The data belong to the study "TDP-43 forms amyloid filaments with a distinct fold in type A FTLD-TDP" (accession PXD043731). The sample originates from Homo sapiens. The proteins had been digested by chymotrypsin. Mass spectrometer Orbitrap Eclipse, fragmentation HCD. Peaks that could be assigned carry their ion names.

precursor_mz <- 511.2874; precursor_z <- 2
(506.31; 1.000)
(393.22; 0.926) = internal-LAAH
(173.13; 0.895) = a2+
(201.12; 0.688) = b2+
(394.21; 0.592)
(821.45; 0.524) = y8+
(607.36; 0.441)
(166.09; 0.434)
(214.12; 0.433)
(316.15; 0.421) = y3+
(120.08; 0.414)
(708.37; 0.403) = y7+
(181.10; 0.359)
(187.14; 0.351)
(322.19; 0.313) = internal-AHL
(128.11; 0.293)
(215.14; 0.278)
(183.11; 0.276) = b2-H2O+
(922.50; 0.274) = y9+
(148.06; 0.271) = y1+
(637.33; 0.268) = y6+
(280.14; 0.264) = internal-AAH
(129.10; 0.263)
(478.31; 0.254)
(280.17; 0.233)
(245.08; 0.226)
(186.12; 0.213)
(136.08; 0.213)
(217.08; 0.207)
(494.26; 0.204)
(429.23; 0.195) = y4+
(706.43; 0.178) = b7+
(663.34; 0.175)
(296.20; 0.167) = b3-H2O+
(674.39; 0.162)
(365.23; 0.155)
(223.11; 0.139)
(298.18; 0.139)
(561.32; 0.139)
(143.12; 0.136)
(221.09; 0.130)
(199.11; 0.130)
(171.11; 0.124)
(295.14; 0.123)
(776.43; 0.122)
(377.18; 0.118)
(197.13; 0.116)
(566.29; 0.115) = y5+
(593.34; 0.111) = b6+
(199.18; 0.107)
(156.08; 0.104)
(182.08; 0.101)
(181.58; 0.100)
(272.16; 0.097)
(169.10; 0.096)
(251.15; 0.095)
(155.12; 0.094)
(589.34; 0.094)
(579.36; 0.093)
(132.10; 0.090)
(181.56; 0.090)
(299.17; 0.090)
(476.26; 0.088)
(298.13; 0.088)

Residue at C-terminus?
Residue: glutamate (E).

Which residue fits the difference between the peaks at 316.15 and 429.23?
The step is 113.08; leucine or isoleucine (L/I) has residue mass 113.08 and matches it.

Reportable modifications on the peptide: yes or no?
Modifications to report: none.

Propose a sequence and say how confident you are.
* VTLAAHLPAE (99%)

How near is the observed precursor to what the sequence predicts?
Theoretical m/z 511.2875; mass error -0.1 ppm.

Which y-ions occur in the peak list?
y1, y3, y4, y5, y6, y7, y8 and y9.